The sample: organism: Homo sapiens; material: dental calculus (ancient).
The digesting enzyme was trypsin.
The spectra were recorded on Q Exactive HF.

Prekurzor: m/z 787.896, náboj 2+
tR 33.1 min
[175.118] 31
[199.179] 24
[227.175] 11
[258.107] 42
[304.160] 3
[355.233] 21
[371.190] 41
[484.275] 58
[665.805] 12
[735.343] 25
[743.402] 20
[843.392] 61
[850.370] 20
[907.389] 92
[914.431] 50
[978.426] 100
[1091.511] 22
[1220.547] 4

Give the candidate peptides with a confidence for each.
LIQELAGDEAAMSAR (highly likely, 85%)

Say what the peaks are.
y1 175.118 | a2 199.179 | b2 227.175 | internal-QE 258.107 | b3 355.233 | internal-IQE 371.190 | b4 484.275 | y13-18^2 665.805 | y7 735.343 | y8 850.370 | y9 907.389 | y10 978.426 | y11 1091.511 | y12 1220.547

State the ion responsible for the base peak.
m/z 978.426 is assigned as y10, that is, the last 10 residues (AGDEAAMSAR), charge 1+.

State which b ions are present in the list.
b2, b3 and b4.

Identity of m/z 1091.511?
m/z 1091.511 is labelled y11, which refers to the last 11 residues (LAGDEAAMSAR), charge 1+.

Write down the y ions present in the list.
y1, y7, y8, y9, y10, y11 and y12.